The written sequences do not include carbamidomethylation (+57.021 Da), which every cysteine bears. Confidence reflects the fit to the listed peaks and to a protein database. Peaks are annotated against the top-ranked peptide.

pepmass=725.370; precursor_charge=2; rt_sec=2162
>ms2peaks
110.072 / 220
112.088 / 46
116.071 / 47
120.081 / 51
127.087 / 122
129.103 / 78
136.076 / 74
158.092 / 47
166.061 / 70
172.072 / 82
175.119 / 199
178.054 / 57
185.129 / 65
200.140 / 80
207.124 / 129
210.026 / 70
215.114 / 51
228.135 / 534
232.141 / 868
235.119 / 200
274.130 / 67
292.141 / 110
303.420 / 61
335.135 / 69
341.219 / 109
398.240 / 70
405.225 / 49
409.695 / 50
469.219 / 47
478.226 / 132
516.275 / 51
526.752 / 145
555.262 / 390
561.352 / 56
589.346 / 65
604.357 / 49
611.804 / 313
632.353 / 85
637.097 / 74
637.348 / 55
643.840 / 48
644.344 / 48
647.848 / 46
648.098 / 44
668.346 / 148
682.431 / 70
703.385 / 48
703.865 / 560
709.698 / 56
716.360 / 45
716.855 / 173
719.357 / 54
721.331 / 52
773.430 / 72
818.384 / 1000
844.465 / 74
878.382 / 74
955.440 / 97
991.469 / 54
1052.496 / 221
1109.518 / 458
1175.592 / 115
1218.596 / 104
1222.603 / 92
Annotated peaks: 175.119 y1 +R, 232.141 y2 +G, 721.331 y6, 818.384 y7 +P, 409.695 y7²⁺, 955.440 y8 +H, 478.226 y8²⁺, 1052.496 y9 +P, 526.752 y9²⁺, 1109.518 y10 +G, 555.262 y10²⁺, 1222.603 y11 +L, 611.804 y11²⁺, 668.346 y12²⁺ +L, 228.135 b2 +[+43.0058]-AL, 341.219 b3 +L, 398.240 b4 +G, 632.353 b6 +PH, 1218.596 b11, 158.092 y1-NH3, 215.114 y2-NH3, 469.219 y8-H2O²⁺, 200.140 a2, 604.357 a6, 716.360 precursor-H2O²⁺, 716.855 precursor-NH3²⁺, 207.124 int(PH-CO), 235.119 int(PH), 292.141 int(GPH), 405.225 int(LGPH), 110.072 Imm-H, 112.088 Imm-R-NH3
Top hit: [+43.0058]-ALLGPHPCTIDGR, 0.85
Mods: carbamylation on the N-terminus
Molecular formula: C61H100N20O19S
Protein: 1,4-alpha-glucan branching enzyme GlgB (glgB, A0A0S4KTH6)
Precursor neutral mass: 1448.725 Da
Stretches of unproven order: C8-D11

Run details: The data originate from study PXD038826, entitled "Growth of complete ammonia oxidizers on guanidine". Sample organism: Candidatus Nitrospira inopinata. Proteins were proteolysed with trypsin. Instrument and fragmentation method: Q Exactive HF, HCD.